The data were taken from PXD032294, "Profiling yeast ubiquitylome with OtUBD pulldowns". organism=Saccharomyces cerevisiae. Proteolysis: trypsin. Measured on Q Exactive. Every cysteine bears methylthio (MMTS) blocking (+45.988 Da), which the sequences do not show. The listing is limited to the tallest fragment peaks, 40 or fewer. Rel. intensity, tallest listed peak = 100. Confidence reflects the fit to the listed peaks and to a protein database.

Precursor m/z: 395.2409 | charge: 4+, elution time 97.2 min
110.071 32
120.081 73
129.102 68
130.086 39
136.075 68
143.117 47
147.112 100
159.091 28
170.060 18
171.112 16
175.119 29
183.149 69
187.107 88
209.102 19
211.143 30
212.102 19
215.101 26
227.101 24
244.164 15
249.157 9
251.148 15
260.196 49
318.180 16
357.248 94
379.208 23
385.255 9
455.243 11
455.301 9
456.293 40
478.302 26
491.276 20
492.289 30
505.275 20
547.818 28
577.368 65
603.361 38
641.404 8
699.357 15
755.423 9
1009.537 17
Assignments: 147.112 y(1) +K; 260.196 y(2) +L; 357.248 y(3) +P; 171.112 b(2) +GI; 379.208 b(4) +AH; 492.289 b(5) +I; 1009.537 b(9); 505.275 b(9)(2+); 129.102 y(1)-H2O; 130.086 y(1)-NH3; 603.361 b(6)-NH3; 143.117 a(2); 183.149 int PL-CO; 209.102 int AH; 211.143 int PL; 227.101 int PE; 251.148 int HI; 110.071 immonium H; 136.075 immonium Y
Match: GIAHIKPEYIVPLK, probability 0.99
Elemental formula: C76H124N18O18; Precursor error: +0.2 ppm; Explained intensity: 59%; Cleavages seen: 7 of 13; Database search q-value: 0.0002; Taxon: Saccharomyces cerevisiae; Observed mass: 1576.934 Da